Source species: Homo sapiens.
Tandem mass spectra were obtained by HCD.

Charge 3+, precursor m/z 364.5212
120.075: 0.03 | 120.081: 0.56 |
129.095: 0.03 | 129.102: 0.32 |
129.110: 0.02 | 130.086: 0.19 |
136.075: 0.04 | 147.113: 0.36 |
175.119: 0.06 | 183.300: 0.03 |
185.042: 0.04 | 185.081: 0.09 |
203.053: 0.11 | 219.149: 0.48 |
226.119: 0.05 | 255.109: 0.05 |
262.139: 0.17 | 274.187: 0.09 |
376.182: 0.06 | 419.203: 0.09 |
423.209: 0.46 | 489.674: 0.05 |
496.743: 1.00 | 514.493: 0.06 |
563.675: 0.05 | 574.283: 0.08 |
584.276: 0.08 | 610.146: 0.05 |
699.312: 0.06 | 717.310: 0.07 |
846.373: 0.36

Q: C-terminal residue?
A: K (lysine).

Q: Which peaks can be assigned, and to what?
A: {"147.113": "y_1 +K", "262.139": "y_2 +D", "376.182": "y_3 +N", "574.283": "y_5 +PT", "423.209": "y_7++ +DR", "496.743": "y_8++ +F", "129.102": "y_1-H2O", "130.086": "y_1-NH3", "219.149": "a_2", "419.203": "int(FDR)", "120.081": "immonium F"}

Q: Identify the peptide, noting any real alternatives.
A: VFDRPTNDK (almost certain)

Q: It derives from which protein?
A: Guanylate-binding protein 4 (GBP4, Q96PP9), residues 250 to 258; the same sequence is also encoded elsewhere (other genes: 1).

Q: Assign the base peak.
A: You are looking at y_8++ at m/z 496.743, which corresponds to the last 8 residues (FDRPTNDK), charge 2+.